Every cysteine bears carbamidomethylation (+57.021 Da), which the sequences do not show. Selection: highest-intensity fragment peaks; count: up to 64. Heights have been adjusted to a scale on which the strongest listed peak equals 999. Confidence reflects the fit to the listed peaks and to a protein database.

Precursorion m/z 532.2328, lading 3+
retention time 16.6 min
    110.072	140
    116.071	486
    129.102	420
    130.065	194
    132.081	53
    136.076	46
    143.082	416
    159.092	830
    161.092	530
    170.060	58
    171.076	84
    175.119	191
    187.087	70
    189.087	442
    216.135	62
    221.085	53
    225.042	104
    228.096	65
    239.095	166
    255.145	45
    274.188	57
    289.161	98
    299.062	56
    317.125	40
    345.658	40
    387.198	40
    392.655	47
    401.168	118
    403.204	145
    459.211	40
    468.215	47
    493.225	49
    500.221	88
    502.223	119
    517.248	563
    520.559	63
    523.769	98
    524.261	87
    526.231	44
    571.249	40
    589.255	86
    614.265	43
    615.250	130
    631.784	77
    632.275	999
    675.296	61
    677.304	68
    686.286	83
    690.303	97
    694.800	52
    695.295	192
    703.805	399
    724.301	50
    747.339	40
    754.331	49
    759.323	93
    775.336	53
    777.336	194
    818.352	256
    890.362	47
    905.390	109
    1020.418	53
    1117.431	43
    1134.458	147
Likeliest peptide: STGSKNDSWDNNNR
Assignment confidence: 99%
Alternatives: nothing close
Molecular formula: C62H95N23O27
Theoretical neutral mass: 1593.6768 Da
Precursor error: -0.1 ppm
Cleavages seen: 13 of 13
From protein: Trinucleotide repeat-containing gene 6B protein (TNRC6B, Q9UPQ9)
Protein positions: 465-478
Protein's organism: Homo sapiens
Neutral mass: 1593.677 Da
Order not fixed by the main ion series: none
What each peak is:
ion	m/z
W immonium	159.09
a2	161.09
b2-H2O	171.08
y1	175.12
b2	189.09
internal SK	216.14
b3-H2O	228.10
y2	289.16
b7 2+	345.66
internal GSKN	387.20
y6-NH3 2+	401.17
y3	403.20
y4-NH3	500.22
y4	517.25
precursor-H2O 3+	526.23
y5-H2O	614.27
y5-NH3	615.25
y10 2+	631.78
y5	632.28
y11 2+	675.30
b7	690.30
y12-H2O 2+	694.80
y12-NH3 2+	695.30
y12 2+	703.81
y13 2+	754.33
b8-H2O	759.32
b8	777.34
y6	818.35
y7	905.39
y8	1020.42
y9-NH3	1117.43
y9	1134.46

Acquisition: The sample is from Homo sapiens. Conditions of this sample: strain: HEK293T; medium: DMEM with 10% fetal calf serum and 2 mM glutamine; method: Q Exactive, HCD, label-free. Protein cleavage by trypsin. Fragmentation = HCD.